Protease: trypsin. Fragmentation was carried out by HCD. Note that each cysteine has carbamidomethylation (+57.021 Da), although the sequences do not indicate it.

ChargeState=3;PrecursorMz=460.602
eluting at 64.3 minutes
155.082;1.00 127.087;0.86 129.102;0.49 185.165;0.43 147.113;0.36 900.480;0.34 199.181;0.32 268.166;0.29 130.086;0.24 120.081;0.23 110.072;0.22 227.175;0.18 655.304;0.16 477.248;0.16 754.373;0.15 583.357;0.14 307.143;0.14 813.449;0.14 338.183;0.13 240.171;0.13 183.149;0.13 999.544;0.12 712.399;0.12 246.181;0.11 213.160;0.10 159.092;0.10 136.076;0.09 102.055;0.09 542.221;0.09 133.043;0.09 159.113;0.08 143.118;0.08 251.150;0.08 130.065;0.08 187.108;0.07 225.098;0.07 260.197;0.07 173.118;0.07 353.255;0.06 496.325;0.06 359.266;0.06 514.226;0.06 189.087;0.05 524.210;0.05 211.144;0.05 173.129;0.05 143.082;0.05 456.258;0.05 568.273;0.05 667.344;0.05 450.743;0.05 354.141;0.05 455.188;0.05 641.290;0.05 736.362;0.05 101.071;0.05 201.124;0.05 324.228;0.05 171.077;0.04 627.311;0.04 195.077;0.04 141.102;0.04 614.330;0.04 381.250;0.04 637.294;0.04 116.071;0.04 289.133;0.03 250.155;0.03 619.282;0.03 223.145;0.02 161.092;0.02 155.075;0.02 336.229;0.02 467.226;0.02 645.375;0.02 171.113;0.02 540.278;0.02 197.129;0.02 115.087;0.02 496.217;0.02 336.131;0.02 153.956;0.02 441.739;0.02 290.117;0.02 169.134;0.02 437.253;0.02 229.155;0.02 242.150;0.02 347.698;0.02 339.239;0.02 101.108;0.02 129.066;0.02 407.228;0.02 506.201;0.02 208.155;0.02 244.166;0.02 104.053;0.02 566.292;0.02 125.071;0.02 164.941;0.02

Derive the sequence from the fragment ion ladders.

The neutral mass is 1378.784 Da for the 3+ precursor at m/z 460.602.

y series, C-terminal end first, starting from the mass of water plus a proton (19.018):
y1 147.113: +128.095 = K
y2 246.181: +99.068 = V
y3 359.266: +113.085 = L/I
y4 496.325: +137.059 = H
y5 583.357: +87.032 = S
y6 712.399: +129.042 = E
y7 813.449: +101.050 = T
y8 900.480: +87.031 = S
y9 999.544: +99.064 = V
How far from the last y ion to MH+? 380.25 = an open gap

b ladder (N-terminus first), start = proton (1.007):
b2 155.082: +154.075 = possibly G + P
b3 268.166: +113.084 = L/I
b4 381.250: +113.084 = L/I

Reading, N- to C-terminus: <gap 154.075>LLVSTESHLVK (unresolved stretches are given as masses). L is written for L/I.

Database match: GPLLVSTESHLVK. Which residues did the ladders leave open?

154.075: GP, 154.074 by calculation
The peptide's calculated mass is 1378.782 Da.

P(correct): 99%
Peak labels: y1 = 147.113, y2 = 246.181, y3 = 359.266, y4 = 496.325, y5 = 583.357, y6 = 712.399, y7 = 813.449, y7²⁺ = 407.228, y8 = 900.480, y8²⁺ = 450.743, y9 = 999.544, b2 = 155.082, b3 = 268.166, b4 = 381.250, y1-H2O = 129.102, y1-NH3 = 130.086, y2-NH3 = 229.155, y6-H2O²⁺ = 347.698, y8-H2O²⁺ = 441.739, b3-H2O = 250.155, a2 = 127.087, a3 = 240.171, a4 = 353.255, int. VS-CO = 159.113, int. ST-CO = 161.092, int. ST-H2O = 171.077, int. PL-CO = 183.149, int. LV-CO = 185.165, int. VS = 187.108, int. ST = 189.087, int. LL-CO = 199.181, int. PL = 211.144, int. LV = 213.160, int. SH = 225.098, int. LL = 227.175, int. HL = 251.150, int. PLL = 324.228, int. ESH-H2O = 336.131, int. SHL = 338.183, int. ESH = 354.141, int. SHLV = 437.253, int. TESH = 455.188, int. ESHL = 467.226, immonium K = 101.108, immonium E = 102.055, immonium H = 110.072